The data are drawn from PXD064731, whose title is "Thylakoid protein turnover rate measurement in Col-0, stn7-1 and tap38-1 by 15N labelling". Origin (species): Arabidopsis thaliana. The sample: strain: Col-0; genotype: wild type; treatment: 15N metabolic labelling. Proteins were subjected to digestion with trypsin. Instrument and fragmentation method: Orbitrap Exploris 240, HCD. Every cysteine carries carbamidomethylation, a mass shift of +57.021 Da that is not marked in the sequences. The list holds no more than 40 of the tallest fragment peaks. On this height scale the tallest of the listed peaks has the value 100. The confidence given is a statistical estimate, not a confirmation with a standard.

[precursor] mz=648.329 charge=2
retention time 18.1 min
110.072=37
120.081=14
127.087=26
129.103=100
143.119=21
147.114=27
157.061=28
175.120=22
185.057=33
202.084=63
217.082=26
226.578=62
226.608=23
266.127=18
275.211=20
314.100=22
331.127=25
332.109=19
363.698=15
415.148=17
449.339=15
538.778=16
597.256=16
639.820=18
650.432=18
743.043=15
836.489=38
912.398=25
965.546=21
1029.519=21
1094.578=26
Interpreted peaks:
147.114,y1 +K
275.211,y2 +K
650.432,y5 +YVL
836.489,y7 +GE
965.546,y8 +E
1094.578,y9 +E
202.084,b2 +SN
331.127,b3 +E
129.103,y1-H2O
538.778,y9-H2O++
185.057,b2-NH3
314.100,b3-NH3
639.820,precursor-NH3++
Putative IDs:
#1 SNEEGEYVLKK, 0.99
Molecular formula: C56H90N14O21
Monoisotopic mass: 1294.6405 Da
Matched intensity: 50%
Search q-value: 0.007
Measured neutral mass: 1294.643 Da